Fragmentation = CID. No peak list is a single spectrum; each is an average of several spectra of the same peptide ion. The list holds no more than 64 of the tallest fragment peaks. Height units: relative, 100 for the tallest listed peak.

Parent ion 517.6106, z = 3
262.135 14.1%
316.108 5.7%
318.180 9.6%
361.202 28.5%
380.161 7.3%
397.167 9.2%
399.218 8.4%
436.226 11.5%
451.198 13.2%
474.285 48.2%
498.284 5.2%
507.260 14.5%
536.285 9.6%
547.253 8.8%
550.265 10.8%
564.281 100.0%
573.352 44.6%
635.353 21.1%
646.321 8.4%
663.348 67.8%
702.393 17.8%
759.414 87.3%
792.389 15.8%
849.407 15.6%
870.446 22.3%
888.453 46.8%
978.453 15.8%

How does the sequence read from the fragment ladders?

Given a precursor m/z of 517.6106 and a charge of 3+, the neutral mass equals 1549.810 Da.

y-ion series, C-terminus onward, starting at 19.018 (water plus a proton):
y2 262.135: +243.117 = a gap (could be D + K, or G + W, or R + S, in either order)
y3 361.202: +99.067 = V
y4 474.285: +113.083 = L/I
y5 573.352: +99.067 = V
y6 702.393: +129.041 = E
y7 759.414: +57.021 = G
y8 888.453: +129.039 = E
From the last y ion up to MH+: 662.36 = a gap, left open

Starting from a proton (1.007), the b series reads from the N-terminus:
b(n) 436.226: +435.219 = a gap, left open
b(n) 507.260: +71.034 = A
b(n) 564.281: +57.021 = G
b(n) 663.348: +99.067 = V
b(n) 792.389: +129.041 = E
b(n) 849.407: +57.018 = G
b(n) 978.453: +129.046 = E

That gives [gap 435.219]AGVEGEVLV[gap 243.117]; these steps do not settle the rest. L = Leu or Ile.

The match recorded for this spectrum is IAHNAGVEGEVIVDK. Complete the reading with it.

Gap 435.219 -> IAHN (435.223)
Gap 243.117 -> DK (243.122)
Whole peptide: calculated 1549.810 Da, measured 1549.810.

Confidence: 99%
Explained peaks:
y2	262.135
internal-EGE	316.108
y3	361.202
internal-HNAG	380.161
internal-GEVI	399.218
b4	436.226
y4	474.285
b5	507.260
a6	536.285
b6-NH3	547.253
b6	564.281
y5	573.352
a7	635.353
b7-NH3	646.321
b7	663.348
y6	702.393
y7	759.414
b8	792.389
b9	849.407
y8-H2O	870.446
y8	888.453
b10	978.453